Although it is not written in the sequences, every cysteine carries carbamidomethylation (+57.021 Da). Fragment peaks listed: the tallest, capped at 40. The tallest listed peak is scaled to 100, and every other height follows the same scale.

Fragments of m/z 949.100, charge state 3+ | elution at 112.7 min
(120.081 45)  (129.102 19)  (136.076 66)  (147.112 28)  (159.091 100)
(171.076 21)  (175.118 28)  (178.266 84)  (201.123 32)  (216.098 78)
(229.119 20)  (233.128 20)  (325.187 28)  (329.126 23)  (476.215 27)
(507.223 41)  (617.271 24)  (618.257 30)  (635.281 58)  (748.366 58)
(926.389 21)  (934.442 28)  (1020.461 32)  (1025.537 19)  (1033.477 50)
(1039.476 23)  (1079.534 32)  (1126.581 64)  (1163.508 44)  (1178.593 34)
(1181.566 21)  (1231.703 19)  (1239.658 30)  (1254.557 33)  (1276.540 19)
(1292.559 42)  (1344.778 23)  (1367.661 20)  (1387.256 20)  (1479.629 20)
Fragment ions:
mz,ion
147.112,y1
507.223,y4
635.281,y5
748.366,y6
934.442,y7
1163.508,y9
1292.559,y10
216.098,b3
1020.461,b10
1254.557,b12
1367.661,b13
129.102,y1-H2O
617.271,y5-H2O
618.257,y5-NH3
476.215,internal PYSQ
136.076,Imm-Y
159.091,Imm-W
Likeliest peptide: SGALPYSQSEYALWEDNWIQCAEK
ID confidence: 90%
Also possible: none
Elemental formula: C127H181N31O42S | Matched intensity: 51% | Bonds covered: 11 of 23 | Protein: SAGA complex/NuA4 acetyltransferase complex subunit TRA1 (TRA1, P38811) | Residues: 2716-2739 | Protein's organism: Saccharomyces cerevisiae | Precursor neutral mass: 2844.278 Da | Residues the ladder does not order: S1-A3, L4-E10, Y11-A12, D16-N17, C21-E23

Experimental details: Species: Saccharomyces cerevisiae. Crosslinking mass spectrometry of recombinant budding yeast proteins to map how the shugoshin Sgo1 binds the condensin subunit Ycg1. Full-length Sgo1 with the condensin holo-complex, and an Sgo1 fragment (350-590) with a Ycg1-Brn1 subcomplex, were crosslinked with BS3 or EDC and the crosslinked bands were digested and analysed. Experimental condition: material: recombinant full-length Sgo1 with condensin holo-complex; treatment: BS3 crosslinking; extract: gel band, GluC then trypsin digest. The proteins were cleaved with trypsin. For these measurements the instrument was Orbitrap Fusion Lumos.